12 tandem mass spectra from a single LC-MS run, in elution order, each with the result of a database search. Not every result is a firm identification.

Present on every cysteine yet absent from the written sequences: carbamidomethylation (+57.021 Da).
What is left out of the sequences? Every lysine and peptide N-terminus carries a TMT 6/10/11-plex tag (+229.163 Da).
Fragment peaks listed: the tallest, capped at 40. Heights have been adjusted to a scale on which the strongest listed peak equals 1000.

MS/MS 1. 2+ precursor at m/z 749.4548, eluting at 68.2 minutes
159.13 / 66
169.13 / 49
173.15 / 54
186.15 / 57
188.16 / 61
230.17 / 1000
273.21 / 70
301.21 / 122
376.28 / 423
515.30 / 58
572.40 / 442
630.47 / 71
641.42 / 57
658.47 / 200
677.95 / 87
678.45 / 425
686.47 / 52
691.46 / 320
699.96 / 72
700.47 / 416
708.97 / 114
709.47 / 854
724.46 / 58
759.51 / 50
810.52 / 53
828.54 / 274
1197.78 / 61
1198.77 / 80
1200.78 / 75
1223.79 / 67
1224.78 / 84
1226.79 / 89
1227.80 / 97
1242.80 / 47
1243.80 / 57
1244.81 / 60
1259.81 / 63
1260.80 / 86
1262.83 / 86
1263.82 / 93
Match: AKTS(ph)PVK
Confidence: 95%
Alternative assignments: none
Mass error: +1.0 ppm
Observed mass: 1496.895 Da
Order not shown by the fragments: P5-V6
Peak labels:
- 376.28: y1
- 572.40: y3
- 301.21: b1
- 658.47: b2
- 759.51: b3
- 641.42: y4-H3PO4
- 828.54: b4-H3PO4
- 273.21: a1
- 630.47: a2
- 700.47: precursor-H3PO4^2+
- 230.17: tag ion

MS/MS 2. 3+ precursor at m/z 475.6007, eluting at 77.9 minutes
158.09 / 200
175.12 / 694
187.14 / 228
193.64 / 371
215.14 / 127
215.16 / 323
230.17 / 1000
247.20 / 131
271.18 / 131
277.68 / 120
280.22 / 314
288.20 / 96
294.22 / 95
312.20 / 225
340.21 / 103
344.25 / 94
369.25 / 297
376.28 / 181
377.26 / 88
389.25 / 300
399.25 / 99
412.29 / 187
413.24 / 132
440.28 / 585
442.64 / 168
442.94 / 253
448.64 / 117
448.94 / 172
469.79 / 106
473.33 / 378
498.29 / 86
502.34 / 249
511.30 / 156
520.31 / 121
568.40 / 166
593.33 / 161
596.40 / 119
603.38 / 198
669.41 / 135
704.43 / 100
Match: RAPS(ph)TTLTLR
Confidence: 98%
Alternative assignments: none
Mass error: +3.6 ppm
Observed mass: 1423.780 Da
Order not shown by the fragments: A2-P3
Peak labels:
- 175.12: y1
- 288.20: y2
- 389.25: y3
- 502.34: y4
- 603.38: y5
- 704.43: y6
- 193.64: b1^2+
- 277.68: b3^2+
- 158.09: y1-NH3
- 271.18: y2-NH3
- 440.28: b2-NH3
- 312.20: b4-H3PO4^2+
- 413.24: b6-H3PO4^2+
- 469.79: b7-H3PO4^2+
- 520.31: b8-H3PO4^2+
- 442.94: precursor-H3PO4^3+
- 187.14: internal TL-CO
- 215.14: internal TL
- 230.17: tag ion

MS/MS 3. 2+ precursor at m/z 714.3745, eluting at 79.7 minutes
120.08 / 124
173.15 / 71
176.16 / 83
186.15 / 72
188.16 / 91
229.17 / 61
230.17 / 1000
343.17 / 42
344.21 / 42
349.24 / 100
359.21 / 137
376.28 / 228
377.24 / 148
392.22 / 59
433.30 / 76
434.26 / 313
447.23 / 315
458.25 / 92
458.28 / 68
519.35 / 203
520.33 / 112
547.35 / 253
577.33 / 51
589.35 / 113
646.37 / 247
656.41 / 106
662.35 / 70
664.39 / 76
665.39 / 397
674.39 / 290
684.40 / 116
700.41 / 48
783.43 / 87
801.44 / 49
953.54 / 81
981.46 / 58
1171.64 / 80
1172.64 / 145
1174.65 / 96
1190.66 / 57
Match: FGLHGS(ph)SGK
Confidence: 95%
Alternative assignments: none
Mass error: -2.2 ppm
Observed mass: 1426.734 Da
Order not shown by the fragments: G5-S6
Peak labels:
- 376.28: y1
- 433.30: y2
- 520.33: y3
- 377.24: b1
- 434.26: b2
- 547.35: b3
- 684.40: b4
- 589.35: y4-H3PO4
- 646.37: y5-H3PO4
- 783.43: y6-H3PO4
- 392.22: y6-H3PO4^2+
- 953.54: y8-H3PO4
- 349.24: a1
- 519.35: a3
- 665.39: precursor-H3PO4^2+
- 120.08: imm F
- 230.17: tag ion

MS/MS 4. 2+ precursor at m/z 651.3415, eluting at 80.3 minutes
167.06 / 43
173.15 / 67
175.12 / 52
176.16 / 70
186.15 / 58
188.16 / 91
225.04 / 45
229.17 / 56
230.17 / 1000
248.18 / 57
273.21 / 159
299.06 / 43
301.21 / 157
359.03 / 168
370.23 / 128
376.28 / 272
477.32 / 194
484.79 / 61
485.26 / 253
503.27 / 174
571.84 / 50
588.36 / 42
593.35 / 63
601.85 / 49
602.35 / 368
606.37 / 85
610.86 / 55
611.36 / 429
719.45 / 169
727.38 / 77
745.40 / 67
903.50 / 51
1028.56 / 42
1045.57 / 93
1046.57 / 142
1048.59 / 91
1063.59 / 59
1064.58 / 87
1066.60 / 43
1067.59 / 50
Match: AS(ph)DLETK
Confidence: 99%
Alternative assignments: none
Mass error: +0.2 ppm
Observed mass: 1300.668 Da
Order not shown by the fragments: S2-D3
Peak labels:
- 376.28: y1
- 477.32: y2
- 606.37: y3
- 719.45: y4
- 301.21: b1
- 588.36: y3-H2O
- 903.50: y6-H3PO4
- 370.23: b2-H3PO4
- 485.26: b3-H3PO4
- 727.38: b5-H3PO4
- 273.21: a1
- 602.35: precursor-H3PO4^2+
- 230.17: tag ion

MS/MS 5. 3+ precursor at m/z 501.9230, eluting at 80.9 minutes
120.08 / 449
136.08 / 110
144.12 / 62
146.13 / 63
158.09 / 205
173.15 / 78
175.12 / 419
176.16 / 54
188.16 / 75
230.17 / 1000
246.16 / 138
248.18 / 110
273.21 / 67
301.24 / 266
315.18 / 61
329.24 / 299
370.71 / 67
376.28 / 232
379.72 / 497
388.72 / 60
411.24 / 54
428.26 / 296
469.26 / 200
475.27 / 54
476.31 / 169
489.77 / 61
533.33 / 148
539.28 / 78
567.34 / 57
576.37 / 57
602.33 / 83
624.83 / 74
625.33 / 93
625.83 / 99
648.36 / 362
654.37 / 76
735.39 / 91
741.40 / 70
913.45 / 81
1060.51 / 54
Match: VFGDSSRLS(ph)AR
Confidence: 80%
Alternative assignments: VFGDSS(ph)RLSAR (prob. 15%)
Localization is not certain.
Observed mass: 1502.747 Da
Peak labels, assuming the first:
- 175.12: y1
- 246.16: y2
- 329.24: b1
- 476.31: b2
- 533.33: b3
- 648.36: b4
- 735.39: b5
- 489.77: b7^2+
- 158.09: y1-NH3
- 315.18: y3-H3PO4
- 428.26: y4-H3PO4
- 379.72: y7-H3PO4^2+
- 539.28: y10-H3PO4^2+
- 301.24: a1
- 469.26: precursor-H3PO4^3+
- 120.08: imm F
- 230.17: tag ion

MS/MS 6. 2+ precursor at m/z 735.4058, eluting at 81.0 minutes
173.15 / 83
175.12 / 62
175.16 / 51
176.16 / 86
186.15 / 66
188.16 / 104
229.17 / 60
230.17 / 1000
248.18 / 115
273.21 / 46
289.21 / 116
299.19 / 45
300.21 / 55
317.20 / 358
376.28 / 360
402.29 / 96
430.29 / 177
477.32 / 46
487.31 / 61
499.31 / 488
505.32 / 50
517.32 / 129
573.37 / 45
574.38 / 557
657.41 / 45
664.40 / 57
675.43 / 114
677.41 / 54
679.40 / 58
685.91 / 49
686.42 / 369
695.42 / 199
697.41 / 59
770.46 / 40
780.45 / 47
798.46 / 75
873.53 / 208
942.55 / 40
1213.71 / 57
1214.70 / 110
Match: SLS(ph)PTTPTK
Confidence: 95%
Alternative assignments: none
Mass error: +1.8 ppm
Observed mass: 1468.797 Da
Order not shown by the fragments: P4-T5
Peak labels:
- 376.28: y1
- 477.32: y2
- 574.38: y3
- 675.43: y4
- 873.53: y6
- 317.20: b1
- 430.29: b2
- 657.41: y4-H2O
- 942.55: y7-H3PO4
- 499.31: b3-H3PO4
- 697.41: b5-H3PO4
- 798.46: b6-H3PO4
- 289.21: a1
- 402.29: a2
- 686.42: precursor-H3PO4^2+
- 230.17: tag ion

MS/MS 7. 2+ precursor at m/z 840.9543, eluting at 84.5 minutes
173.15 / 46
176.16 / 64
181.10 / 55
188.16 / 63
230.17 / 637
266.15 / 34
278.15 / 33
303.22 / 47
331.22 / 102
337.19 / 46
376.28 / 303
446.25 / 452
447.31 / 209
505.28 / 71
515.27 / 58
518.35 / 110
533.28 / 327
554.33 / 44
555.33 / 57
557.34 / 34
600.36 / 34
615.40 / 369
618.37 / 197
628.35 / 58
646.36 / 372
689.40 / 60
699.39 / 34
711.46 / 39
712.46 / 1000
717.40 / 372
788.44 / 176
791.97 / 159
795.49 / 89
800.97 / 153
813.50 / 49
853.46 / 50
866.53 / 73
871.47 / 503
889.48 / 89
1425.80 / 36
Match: TDSLAAT(ph)PPAAK
Confidence: 99%
Alternative assignments: none
Mass error: +2.3 ppm
Observed mass: 1679.894 Da
Order not shown by the fragments: none
Peak labels:
- 376.28: y1
- 447.31: y2
- 518.35: y3
- 615.40: y4
- 712.46: y5
- 331.22: b1
- 446.25: b2
- 533.28: b3
- 646.36: b4
- 717.40: b5
- 788.44: b6
- 795.49: y6-H3PO4
- 866.53: y7-H3PO4
- 515.27: b3-H2O
- 628.35: b4-H2O
- 699.39: b5-H2O
- 871.47: b7-H3PO4
- 303.22: a1
- 505.28: a3
- 618.37: a4
- 689.40: a5
- 791.97: precursor-H3PO4^2+
- 266.15: internal PPA
- 337.19: internal PPAA
- 230.17: tag ion

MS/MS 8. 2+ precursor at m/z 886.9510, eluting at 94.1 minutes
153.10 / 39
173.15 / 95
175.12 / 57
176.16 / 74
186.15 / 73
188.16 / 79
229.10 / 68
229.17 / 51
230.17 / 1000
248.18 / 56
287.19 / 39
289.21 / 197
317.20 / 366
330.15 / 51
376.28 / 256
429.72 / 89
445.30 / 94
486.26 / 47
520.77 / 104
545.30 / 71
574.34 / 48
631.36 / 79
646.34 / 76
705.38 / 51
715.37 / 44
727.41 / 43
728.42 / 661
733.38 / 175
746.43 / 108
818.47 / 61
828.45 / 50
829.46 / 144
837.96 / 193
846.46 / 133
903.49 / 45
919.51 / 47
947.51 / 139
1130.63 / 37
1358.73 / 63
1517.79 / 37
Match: SPMTSLTPGES(ph)K
Confidence: 99%
Alternative assignments: none
Mass error: +2.3 ppm
Observed mass: 1771.887 Da
Order not shown by the fragments: P2-M3, P8-S11
Peak labels:
- 376.28: y1
- 317.20: b1
- 545.30: b3
- 646.34: b4
- 733.38: b5
- 846.46: b6
- 947.51: b7
- 445.30: y2-H3PO4
- 574.34: y3-H3PO4
- 631.36: y4-H3PO4
- 728.42: y5-H3PO4
- 829.46: y6-H3PO4
- 1130.63: y9-H3PO4
- 1358.73: y11-H3PO4
- 715.37: b5-H2O
- 828.45: b6-H2O
- 289.21: a1
- 705.38: a5
- 818.47: a6
- 919.51: a7
- 837.96: precursor-H3PO4^2+
- 229.10: internal PM
- 330.15: internal PMT
- 230.17: tag ion

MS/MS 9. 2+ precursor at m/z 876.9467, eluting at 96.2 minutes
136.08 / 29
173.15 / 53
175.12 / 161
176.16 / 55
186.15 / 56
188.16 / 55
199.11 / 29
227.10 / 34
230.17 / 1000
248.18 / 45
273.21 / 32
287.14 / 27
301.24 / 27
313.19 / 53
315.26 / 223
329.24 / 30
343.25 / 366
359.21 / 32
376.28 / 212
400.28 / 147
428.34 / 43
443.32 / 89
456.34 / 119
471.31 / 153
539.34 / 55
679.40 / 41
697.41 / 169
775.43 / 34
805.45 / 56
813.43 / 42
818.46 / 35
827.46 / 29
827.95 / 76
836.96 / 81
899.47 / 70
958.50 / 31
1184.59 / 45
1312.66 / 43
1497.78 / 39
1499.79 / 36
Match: LGAPENS(ph)GISTLER
Confidence: 85%
Alternative assignments: none
Mass error: +7.4 ppm
Observed mass: 1751.879 Da
Order not shown by the fragments: P4-E5, N6-S7, G8-E13
Peak labels:
- 175.12: y1
- 775.43: y7
- 343.25: b1
- 400.28: b2
- 471.31: b3
- 697.41: b5
- 287.14: y2-NH3
- 958.50: y9-H3PO4
- 1184.59: y11-H3PO4
- 1312.66: y13-H3PO4
- 679.40: b5-H2O
- 315.26: a1
- 443.32: a3
- 827.95: precursor-H3PO4^2+
- 199.11: internal PE-CO
- 227.10: internal PE
- 230.17: tag ion

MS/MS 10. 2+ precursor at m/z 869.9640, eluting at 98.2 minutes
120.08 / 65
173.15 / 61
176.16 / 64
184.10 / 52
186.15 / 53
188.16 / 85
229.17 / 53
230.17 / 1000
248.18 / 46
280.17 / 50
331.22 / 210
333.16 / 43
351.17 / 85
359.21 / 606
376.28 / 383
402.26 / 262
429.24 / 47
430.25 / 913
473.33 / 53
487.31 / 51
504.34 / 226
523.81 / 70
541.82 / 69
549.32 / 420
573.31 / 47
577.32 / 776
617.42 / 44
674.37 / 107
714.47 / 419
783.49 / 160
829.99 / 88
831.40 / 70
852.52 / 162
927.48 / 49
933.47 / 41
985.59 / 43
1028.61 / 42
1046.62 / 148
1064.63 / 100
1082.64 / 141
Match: EAFPPSS(ph)PLQK
Confidence: 95%
Alternative assignments: EAFPPS(ph)SPLQK (prob. 5%)
Localization is not certain.
Mass error: +1.5 ppm
Observed mass: 1737.913 Da
Order not shown by the fragments: P5-S7
Peak labels, assuming the first:
- 376.28: y1
- 504.34: y2
- 617.42: y3
- 714.47: y4
- 359.21: b1
- 430.25: b2
- 577.32: b3
- 674.37: b4
- 487.31: y2-NH3
- 783.49: y5-H3PO4
- 1064.63: y8-H3PO4
- 927.48: b7-H3PO4
- 331.22: a1
- 402.26: a2
- 549.32: a3
- 120.08: imm F
- 230.17: tag ion

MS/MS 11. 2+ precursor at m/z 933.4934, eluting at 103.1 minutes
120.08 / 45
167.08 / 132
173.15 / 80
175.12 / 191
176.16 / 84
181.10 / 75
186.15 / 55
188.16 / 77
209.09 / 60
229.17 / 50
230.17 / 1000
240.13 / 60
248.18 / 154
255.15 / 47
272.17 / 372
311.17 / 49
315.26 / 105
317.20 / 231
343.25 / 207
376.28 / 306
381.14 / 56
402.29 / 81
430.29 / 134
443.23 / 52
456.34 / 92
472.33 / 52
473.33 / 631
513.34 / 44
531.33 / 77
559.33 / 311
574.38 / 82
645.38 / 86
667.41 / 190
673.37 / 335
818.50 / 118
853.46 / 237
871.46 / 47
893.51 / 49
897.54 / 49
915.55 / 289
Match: SLENPT(ph)PPFTPK
Confidence: 99%
Alternative assignments: none
Mass error: -1.0 ppm
Observed mass: 1864.972 Da
Order not shown by the fragments: P5-T6, P8-F9
Peak labels:
- 376.28: y1
- 473.33: y2
- 574.38: y3
- 818.50: y5
- 915.55: y6
- 317.20: b1
- 430.29: b2
- 559.33: b3
- 673.37: b4
- 897.54: y6-H2O
- 853.46: b6-H3PO4
- 402.29: a2
- 531.33: a3
- 645.38: a4
- 443.23: internal PPFT
- 120.08: imm F
- 230.17: tag ion

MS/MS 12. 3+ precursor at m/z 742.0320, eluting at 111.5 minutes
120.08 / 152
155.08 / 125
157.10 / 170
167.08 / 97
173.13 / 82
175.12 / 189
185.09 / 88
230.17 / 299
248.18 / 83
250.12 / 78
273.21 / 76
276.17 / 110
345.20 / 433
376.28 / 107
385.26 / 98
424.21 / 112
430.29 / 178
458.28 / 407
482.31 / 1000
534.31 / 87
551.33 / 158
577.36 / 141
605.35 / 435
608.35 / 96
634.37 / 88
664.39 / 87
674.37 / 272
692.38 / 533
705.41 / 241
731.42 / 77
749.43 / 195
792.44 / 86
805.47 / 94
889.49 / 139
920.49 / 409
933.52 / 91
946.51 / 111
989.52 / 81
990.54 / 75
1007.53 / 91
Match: DLFSLDSEGPSPTS(ph)PPLR
Confidence: 98%
Alternative assignments: none
Mass error: +3.5 ppm
Observed mass: 2223.074 Da
Order not shown by the fragments: E8-S11, P12-S14, P16-L17
Peak labels:
- 175.12: y1
- 385.26: y3
- 482.31: y4
- 424.21: y7^2+
- 345.20: b1
- 458.28: b2
- 605.35: b3
- 692.38: b4
- 805.47: b5
- 920.49: b6
- 1007.53: b7
- 551.33: y5-H3PO4
- 276.17: y5-H3PO4^2+
- 749.43: y7-H3PO4
- 933.52: y9-H3PO4
- 990.54: y10-H3PO4
- 674.37: b4-H2O
- 989.52: b7-H2O
- 430.29: a2
- 577.36: a3
- 664.39: a4
- 155.08: internal GP
- 157.10: internal PS-CO
- 167.08: internal PS-H2O
- 185.09: internal PS
- 120.08: imm F
- 230.17: tag ion

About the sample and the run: This one is from Mus musculus. Experimental condition: material: cultured cortical neurons; time: 14-15 days in vitro; medium: Basal Medium Eagle with B-27, FBS, glucose, L-glutamine; extract: phosphopeptide enrichment; mixed conditions: control vector (channels 126-128C) and Slk knockdown shRNA (channels 129N-131). The protein sample was treated with trypsin for digestion. The spectra come from Q Exactive, and fragmentation was by HCD.